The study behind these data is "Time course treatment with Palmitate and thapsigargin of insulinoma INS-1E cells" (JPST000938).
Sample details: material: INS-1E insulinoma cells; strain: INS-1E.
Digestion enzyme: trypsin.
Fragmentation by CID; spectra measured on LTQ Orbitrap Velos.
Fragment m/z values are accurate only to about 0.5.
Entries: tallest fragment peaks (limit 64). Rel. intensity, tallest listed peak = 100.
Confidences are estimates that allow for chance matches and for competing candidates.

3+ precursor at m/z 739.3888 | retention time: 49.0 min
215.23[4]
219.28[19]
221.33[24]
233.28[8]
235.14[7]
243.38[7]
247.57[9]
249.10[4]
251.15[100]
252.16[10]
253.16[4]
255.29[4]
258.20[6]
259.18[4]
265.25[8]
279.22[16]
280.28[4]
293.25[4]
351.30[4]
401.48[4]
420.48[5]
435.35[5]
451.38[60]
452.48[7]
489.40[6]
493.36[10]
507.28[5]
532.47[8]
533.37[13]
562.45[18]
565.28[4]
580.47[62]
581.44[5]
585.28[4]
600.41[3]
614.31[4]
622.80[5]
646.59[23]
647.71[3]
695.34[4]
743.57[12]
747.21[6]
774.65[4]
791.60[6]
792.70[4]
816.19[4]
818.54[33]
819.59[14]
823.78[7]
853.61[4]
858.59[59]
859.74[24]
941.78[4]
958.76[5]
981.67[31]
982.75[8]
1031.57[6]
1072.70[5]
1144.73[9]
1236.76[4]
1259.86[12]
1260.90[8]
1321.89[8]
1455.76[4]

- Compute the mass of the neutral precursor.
  In daltons, 2215.145, from (m/z − 1.00728) × 3.

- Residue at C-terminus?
  It is lysine (K).

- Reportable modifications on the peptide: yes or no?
  Modified: yes (an iTRAQ 8-plex tag on the N-terminus and an iTRAQ 8-plex tag on K13).

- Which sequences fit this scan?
  [iTRAQ8plex]-DLLTAYYDVDYEK[iTRAQ8plex] (confidence 99%)

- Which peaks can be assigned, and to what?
  451.38 -> y1+ | 580.47 -> y2+ | 743.57 -> y3+ | 858.59 -> y4+ | 1072.70 -> y6+ | 420.48 -> b1+ | 533.37 -> b2+ | 646.59 -> b3+ | 818.54 -> b5+ | 981.67 -> b6+ | 1144.73 -> b7+ | 1259.86 -> b8+ | 562.45 -> y2-H2O+ | 452.48 -> y1+ iso1 | 581.44 -> y2+ iso1 | 647.71 -> b3+ iso1 | 819.59 -> b5+ iso1 | 859.74 -> y4+ iso1 | 982.75 -> b6+ iso1 | 1260.90 -> b8+ iso1

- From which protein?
  Protein disulfide-isomerase A3 (Pdia3, P11598, Rattus norvegicus), residues 259 to 271.

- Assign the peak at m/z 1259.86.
  The ion b8+ accounts for m/z 1259.86: the first 8 residues (DLLTAYYD), charge 1+.

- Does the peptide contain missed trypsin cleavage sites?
  No site was missed.